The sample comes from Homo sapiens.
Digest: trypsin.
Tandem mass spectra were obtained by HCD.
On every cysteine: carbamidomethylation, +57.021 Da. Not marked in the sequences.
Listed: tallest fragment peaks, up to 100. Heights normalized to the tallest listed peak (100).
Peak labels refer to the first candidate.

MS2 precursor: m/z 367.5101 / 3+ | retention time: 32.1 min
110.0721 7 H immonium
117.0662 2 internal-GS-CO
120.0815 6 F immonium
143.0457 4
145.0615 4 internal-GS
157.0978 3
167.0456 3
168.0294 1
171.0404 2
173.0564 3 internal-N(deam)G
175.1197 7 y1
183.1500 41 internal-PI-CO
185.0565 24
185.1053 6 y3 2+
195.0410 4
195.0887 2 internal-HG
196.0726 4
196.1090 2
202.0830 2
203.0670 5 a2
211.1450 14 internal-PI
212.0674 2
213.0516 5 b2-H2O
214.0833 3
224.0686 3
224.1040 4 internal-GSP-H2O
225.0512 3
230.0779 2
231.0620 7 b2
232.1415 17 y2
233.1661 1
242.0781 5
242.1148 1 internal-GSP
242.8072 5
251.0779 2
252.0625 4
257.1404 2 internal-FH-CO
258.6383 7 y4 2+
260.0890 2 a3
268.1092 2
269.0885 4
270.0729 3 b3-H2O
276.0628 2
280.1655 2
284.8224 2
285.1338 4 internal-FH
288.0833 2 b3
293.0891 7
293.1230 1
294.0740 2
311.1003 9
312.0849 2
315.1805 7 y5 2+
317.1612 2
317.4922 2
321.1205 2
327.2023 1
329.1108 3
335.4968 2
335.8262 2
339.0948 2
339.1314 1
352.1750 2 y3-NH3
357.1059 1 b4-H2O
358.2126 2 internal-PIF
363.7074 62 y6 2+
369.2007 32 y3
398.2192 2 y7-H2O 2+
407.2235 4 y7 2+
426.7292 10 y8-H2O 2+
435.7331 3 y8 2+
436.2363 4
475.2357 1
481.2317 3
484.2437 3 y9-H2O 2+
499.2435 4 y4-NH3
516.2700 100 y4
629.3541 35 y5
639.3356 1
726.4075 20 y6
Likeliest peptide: DN(deam)GSPIFHGR, probability 99%
Formula: C47H69N15O16 | Monoisotopic mass: 1099.5047 Da | Error: +3.4 ppm | Intensity explained: 76% | Backbone bonds with an ion: 8 of 9